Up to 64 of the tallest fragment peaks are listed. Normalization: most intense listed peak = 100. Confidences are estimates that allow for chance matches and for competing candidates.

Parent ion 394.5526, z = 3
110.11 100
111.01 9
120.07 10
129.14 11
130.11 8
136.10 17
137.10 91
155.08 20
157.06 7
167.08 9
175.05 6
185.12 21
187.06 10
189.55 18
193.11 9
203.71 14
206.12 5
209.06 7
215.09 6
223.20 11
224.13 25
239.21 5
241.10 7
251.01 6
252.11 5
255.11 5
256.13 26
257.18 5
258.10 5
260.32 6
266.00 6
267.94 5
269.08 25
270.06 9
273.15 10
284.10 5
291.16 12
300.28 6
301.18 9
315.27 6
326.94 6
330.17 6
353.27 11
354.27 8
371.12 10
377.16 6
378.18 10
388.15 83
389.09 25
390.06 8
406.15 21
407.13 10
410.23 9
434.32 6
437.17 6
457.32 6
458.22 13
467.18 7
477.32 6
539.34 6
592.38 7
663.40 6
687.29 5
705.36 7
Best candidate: HMHIADVSK[+8.0142]K[+8.0142] (very strong)
Elemental formula: C38[13C]12H84N12[15N]4O14S; Error: +0.2 ppm; Bonds covered: 8 of 9; From protein: Syntaxin-binding protein 2 (STXBP2, Q15833); Protein positions: 293-302; Taxon: Homo sapiens; Precursor neutral mass: 1180.636 Da
Ions assigned: 155.08 [y1], 291.16 [y2], 378.18 [y3], 189.55 [y3++], 477.32 [y4], 592.38 [y5], 663.40 [y6], 457.32 [y8++], 269.08 [b2], 406.15 [b3], 203.71 [b3++], 705.36 [b6], 353.27 [b6++], 137.10 [y1-H2O], 273.15 [y2-H2O], 251.01 [b2-H2O], 687.29 [b6-H2O], 241.10 [a2], 110.11 [H immonium]

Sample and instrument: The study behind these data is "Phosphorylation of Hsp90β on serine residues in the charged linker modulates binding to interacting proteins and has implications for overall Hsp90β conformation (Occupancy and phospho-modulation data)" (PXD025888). Biological source: Homo sapiens. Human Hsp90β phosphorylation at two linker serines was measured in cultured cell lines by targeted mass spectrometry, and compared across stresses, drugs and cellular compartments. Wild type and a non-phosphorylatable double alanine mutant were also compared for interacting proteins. The mass spectrometer used for acquisition was Orbitrap Fusion. Fragment m/z values are accurate only to about 0.5.